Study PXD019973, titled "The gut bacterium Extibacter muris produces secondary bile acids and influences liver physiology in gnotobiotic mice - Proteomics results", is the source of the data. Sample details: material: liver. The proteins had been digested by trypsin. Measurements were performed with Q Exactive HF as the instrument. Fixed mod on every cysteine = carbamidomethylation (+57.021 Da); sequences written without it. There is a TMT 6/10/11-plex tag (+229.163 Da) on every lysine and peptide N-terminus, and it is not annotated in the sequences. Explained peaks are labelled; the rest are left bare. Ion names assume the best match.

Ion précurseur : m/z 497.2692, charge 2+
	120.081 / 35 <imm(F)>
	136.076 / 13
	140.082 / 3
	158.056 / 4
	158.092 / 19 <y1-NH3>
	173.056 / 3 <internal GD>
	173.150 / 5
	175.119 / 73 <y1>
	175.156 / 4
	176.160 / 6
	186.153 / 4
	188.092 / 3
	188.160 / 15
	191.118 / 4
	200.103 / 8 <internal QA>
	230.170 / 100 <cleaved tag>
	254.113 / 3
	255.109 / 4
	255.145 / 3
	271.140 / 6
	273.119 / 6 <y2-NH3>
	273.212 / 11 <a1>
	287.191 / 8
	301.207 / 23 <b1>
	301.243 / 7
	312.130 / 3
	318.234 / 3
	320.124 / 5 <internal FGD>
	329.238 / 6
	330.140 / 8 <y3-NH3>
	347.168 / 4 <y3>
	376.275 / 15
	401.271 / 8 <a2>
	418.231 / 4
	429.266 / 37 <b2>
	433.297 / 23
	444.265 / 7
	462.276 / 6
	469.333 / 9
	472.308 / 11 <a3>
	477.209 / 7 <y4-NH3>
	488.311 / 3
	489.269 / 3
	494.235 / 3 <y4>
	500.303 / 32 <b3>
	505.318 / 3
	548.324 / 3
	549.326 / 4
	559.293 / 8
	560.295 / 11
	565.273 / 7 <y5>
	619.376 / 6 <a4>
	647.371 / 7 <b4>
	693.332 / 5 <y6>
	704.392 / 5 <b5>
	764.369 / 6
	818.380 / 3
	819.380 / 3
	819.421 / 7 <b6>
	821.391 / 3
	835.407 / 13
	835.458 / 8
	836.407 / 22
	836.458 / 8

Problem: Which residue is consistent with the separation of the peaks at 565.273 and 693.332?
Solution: The match is glutamine (Q): gap 128.059, residue mass 128.059.

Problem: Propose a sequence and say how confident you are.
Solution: AQAFGDR
ID confidence: very strong

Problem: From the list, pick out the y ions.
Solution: y1, y3, y4, y5 and y6.

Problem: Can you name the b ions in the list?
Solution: b1, b2, b3, b4, b5 and b6.

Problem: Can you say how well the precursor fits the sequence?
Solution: By calculation the m/z is 497.2694, which means an error of -0.4 ppm.

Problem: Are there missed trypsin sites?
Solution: Zero missed sites.